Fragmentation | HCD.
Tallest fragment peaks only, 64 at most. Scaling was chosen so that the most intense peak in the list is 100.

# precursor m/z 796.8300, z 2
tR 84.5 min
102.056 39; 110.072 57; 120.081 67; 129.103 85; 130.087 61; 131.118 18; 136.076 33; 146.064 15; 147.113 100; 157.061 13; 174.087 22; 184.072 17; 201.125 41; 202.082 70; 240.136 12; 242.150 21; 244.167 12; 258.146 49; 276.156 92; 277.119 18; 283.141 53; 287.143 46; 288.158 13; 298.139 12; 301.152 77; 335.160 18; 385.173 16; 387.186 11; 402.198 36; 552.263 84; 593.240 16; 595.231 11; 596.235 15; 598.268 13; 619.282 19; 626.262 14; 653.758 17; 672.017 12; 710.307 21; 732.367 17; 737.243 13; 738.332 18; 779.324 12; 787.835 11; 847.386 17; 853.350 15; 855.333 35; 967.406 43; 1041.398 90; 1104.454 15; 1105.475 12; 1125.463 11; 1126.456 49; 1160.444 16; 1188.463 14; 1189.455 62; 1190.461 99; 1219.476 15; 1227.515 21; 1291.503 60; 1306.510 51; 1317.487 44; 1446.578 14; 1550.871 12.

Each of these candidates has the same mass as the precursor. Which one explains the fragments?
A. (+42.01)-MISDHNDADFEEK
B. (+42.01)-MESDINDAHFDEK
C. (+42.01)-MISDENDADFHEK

(A)

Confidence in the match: 0.99
Ion assignments: 147.113 is y1 | 276.156 is y2 | 552.263 is y4 | 738.332 is y6 | 853.350 is y7 | 967.406 is y8 | 1104.454 is y9 | 1219.476 is y10 | 1306.510 is y11 | 653.758 is y11^2+ | 710.307 is y12^2+ | 287.143 is b2 | 626.262 is b5 | 855.333 is b7 | 1041.398 is b9 | 1188.463 is b10 | 1317.487 is b11 | 129.103 is y1-H2O | 130.087 is y1-NH3 | 258.146 is y2-H2O | 387.186 is y3-H2O | 146.064 is a1 | 598.268 is a5 | 787.835 is p-H2O^2+ | 201.125 is int(IS) | 277.119 is int(FE) | 102.056 is imm. E | 110.072 is imm. H | 120.081 is imm. F